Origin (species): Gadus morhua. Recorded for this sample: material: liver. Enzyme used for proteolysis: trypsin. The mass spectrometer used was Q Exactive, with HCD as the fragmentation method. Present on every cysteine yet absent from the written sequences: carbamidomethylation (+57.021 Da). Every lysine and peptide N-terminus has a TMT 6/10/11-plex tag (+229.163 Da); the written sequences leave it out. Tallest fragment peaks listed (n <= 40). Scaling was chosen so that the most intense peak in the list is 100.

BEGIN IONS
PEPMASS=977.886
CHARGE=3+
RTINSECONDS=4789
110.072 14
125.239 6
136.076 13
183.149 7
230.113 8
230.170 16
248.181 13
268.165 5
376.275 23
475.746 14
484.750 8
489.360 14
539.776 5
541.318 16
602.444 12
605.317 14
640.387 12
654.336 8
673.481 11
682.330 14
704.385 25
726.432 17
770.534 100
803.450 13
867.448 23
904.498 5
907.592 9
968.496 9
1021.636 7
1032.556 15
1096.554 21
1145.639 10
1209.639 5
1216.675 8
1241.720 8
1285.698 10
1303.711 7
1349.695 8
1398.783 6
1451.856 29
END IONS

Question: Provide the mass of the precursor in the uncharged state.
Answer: A neutral mass of 2930.636 Da follows from (m/z − 1.00728) × 3.

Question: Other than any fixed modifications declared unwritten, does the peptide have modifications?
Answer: Yes, it carries oxidation on M1.

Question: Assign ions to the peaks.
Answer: 376.275 = y1 +K, 489.360 = y2 +L, 602.444 = y3 +L, 673.481 = y4 +A, 770.534 = y5 +P, 907.592 = y6 +H, 1021.636 = y7 +N, 1241.720 = y9 +GY, 1451.856 = y11 +PI, 726.432 = y11(2+), 605.317 = b3 +M[Oxidation]LD, 704.385 = b4 +V, 867.448 = b5 +Y, 968.496 = b6 +T, 1096.554 = b7 +Q, 1209.639 = b8 +I, 541.318 = b3-CH4SO, 640.387 = b4-CH4SO, 803.450 = b5-CH4SO, 904.498 = b6-CH4SO, 1032.556 = b7-CH4SO, 1145.639 = b8-CH4SO, 1216.675 = b9-CH4SO, 1303.711 = b10-CH4SO, 1349.695 = b10-H2O, 230.113 = internal TQ, 268.165 = internal PIG, 682.330 = internal PIGYNH, 110.072 = immonium H, 136.076 = immonium Y, 230.170 = tag ion

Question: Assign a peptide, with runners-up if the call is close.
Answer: M[Oxidation]LDVYTQIASIPIGYNHPALLK
Estimated confidence: 99%

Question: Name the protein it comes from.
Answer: 4-aminobutyrate aminotransferase, mitochondrial (A0A8C5C5H7), residues 101 to 122 (not unique: other genes encoding it, 9).

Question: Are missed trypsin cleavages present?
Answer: The peptide contains none.

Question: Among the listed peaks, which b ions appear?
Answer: b3, b4, b5, b6, b7 and b8.

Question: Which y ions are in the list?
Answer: y1, y2, y3, y4, y5, y6, y7, y9 and y11.